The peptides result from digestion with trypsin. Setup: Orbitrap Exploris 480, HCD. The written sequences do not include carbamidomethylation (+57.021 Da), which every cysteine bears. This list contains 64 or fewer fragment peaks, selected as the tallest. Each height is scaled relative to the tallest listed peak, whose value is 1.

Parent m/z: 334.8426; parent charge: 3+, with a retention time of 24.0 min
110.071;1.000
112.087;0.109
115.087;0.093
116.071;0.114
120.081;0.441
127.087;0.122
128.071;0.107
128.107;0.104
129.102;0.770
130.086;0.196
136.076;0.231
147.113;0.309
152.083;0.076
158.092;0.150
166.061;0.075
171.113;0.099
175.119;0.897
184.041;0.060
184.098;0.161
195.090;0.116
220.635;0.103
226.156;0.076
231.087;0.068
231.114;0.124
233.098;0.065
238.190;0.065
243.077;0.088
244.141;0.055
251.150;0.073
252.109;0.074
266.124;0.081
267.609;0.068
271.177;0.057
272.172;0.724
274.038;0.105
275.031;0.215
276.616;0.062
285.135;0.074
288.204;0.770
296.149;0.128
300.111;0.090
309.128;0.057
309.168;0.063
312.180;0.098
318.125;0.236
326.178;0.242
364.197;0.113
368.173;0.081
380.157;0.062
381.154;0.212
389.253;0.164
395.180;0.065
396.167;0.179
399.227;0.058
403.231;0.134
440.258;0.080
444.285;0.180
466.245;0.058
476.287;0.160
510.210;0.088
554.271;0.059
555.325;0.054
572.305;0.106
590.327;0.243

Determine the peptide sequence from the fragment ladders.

A neutral mass of 1001.506 Da follows from the precursor at m/z 334.8426 with charge 3+.

y ladder (C-terminus first), start = water + proton (19.018):
y1 175.119: +156.101 = R
y2 288.204: +113.085 = L/I
y3 389.253: +101.049 = T
y4 476.287: +87.034 = S
y5 590.327: +114.040 = N
From the final y ion to the full peptide (MH+): 412.19 = a gap (residues unknown)

The steps fix [412.19]NSTLR, where a mass stands for residues that they leave open. L = Leu or Ile.

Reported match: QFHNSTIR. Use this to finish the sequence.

QFH weighs 412.186, for the gap of 412.19.
Its calculated mass is 1001.504 Da, and the precursor gives 1001.506.

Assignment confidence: 99%
Ion assignments: imm H at 110.07, imm R-NH3 at 112.09, imm F at 120.08, y1-NH3 at 158.09, y1 at 175.12, y2-NH3 at 271.18, y2 at 288.20, y6++ at 364.20, y3 at 389.25, b3-H2O at 395.18, b3-NH3 at 396.17, y4 at 476.29, b4-NH3 at 510.21, y5 at 590.33